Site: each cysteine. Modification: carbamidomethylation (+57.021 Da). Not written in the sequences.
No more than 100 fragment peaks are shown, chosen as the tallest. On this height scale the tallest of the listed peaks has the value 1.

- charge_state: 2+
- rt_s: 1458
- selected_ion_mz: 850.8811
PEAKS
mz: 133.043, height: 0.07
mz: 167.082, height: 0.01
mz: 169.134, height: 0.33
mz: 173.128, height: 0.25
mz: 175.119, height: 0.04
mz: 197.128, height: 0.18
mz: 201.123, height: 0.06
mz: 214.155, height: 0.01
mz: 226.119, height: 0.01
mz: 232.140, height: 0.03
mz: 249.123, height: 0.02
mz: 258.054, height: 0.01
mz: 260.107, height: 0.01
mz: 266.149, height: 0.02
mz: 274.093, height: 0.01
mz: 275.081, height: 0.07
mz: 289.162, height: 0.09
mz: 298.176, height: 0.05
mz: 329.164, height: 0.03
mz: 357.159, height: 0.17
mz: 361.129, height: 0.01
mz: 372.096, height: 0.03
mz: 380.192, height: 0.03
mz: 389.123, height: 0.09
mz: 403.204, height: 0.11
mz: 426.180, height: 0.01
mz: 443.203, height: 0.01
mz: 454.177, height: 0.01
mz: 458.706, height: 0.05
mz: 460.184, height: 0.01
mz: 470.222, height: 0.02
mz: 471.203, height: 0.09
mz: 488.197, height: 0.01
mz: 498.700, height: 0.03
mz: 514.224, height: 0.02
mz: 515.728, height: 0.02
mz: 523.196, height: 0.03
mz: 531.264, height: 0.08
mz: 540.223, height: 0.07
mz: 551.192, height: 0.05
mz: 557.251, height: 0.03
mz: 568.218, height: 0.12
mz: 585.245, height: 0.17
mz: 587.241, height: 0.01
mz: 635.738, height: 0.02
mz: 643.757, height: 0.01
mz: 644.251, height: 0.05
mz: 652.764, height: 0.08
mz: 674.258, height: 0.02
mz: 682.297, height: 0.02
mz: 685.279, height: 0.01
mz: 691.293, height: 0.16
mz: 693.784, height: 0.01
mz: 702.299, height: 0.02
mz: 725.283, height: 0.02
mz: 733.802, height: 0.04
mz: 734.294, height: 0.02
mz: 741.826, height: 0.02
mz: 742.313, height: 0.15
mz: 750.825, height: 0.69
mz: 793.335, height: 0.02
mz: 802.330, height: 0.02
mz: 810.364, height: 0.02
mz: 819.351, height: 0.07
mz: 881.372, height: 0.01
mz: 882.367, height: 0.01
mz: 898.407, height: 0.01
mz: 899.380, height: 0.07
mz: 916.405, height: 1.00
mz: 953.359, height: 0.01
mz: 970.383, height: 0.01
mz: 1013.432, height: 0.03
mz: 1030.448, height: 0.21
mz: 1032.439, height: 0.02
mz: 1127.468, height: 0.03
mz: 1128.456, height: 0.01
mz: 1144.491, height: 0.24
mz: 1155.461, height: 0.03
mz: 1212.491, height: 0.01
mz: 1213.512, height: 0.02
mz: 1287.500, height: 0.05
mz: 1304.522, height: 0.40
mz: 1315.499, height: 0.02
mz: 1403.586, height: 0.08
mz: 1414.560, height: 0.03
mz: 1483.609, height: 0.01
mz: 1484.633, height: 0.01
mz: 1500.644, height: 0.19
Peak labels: y1 = 175.119, y2 = 232.140, y3 = 289.162, y4 = 403.204, y5 = 531.264, y6 = 691.293, y7 = 819.351, y8 = 916.405, y8^2 = 458.706, y9 = 1030.448, y9^2 = 515.728, y10 = 1144.491, y11 = 1304.522, y11^2 = 652.764, y12 = 1403.586, y12^2 = 702.299, y13 = 1500.644, y13^2 = 750.825, b2 = 201.123, b3 = 298.176, y7-NH3 = 802.330, y8-NH3 = 899.380, y10-NH3 = 1127.468, y11-NH3 = 1287.500, y11-NH3^2 = 644.251, y12-NH3^2 = 693.784, y13-NH3 = 1483.609, y13-NH3^2 = 742.313, a2 = 173.128, int(PV-CO) = 169.134, int(PV) = 197.128, int(PQ) = 226.119, int(VC) = 260.107, int(CN) = 275.081, int(PVC) = 357.159, int(CNN) = 389.123, int(PVCN) = 471.203, int(PVCNN) = 585.245, int(PVCNNP) = 682.297, imm(C(cam)) = 133.043
Proposed peptides:
1. SIPVCNNPQCQNGGR	confident
Mods: only the fixed ones
Formula: C66H109N25O24S2
Theoretical neutral mass: 1699.7519 Da
Precursor mass error: -2.5 ppm
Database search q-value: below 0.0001
Protein match: EGF-like domain-containing protein (LOC127374539, A0A8C4H5Z3)
Location: 456-470

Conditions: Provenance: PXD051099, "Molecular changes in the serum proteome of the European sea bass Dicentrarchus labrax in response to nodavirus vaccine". Biological source: Dicentrarchus labrax. Sample conditions: material: blood serum. Protease: trypsin. Data were collected on Orbitrap Exploris 480.